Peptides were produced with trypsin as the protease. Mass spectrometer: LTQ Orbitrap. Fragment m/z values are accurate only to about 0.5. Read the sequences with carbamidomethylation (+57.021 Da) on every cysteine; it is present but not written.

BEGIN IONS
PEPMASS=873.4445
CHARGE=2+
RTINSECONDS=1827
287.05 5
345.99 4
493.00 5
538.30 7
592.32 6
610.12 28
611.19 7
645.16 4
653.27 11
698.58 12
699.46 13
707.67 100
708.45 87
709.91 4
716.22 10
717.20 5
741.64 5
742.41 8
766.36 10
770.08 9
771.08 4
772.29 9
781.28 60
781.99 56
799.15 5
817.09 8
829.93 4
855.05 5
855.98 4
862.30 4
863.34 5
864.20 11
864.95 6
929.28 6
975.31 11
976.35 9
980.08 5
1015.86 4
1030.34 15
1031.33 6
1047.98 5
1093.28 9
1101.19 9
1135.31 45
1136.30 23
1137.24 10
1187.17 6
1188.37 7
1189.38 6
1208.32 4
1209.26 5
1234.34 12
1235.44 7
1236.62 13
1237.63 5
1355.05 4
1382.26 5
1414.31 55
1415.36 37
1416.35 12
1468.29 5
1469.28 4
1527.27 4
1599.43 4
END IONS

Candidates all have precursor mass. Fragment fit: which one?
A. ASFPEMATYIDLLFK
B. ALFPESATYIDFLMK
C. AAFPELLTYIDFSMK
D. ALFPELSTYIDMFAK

Select B (ALFPESATYIDFLMK). Series b and y, matched ions: 1 for A, 18 for B, 4 for C and 8 for D.

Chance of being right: 99%
Assignments:
538.30,y4
653.27,y5 +D
766.36,y6 +I
929.28,y7 +Y
1030.34,y8 +T
1101.19,y9 +A
1188.37,y10 +S
1414.31,y12 +PE
707.67,y12++
781.28,y13++ +F
645.16,b6
716.22,b7 +A
817.09,b8 +T
1093.28,b10 +YI
1208.32,b11 +D
1599.43,b14 +FLM
772.29,y13-H2O++
799.15,b8-H2O
864.20,precursor-H2O++
717.20,b7 iso1
1031.33,y8 iso1
1415.36,y12 iso1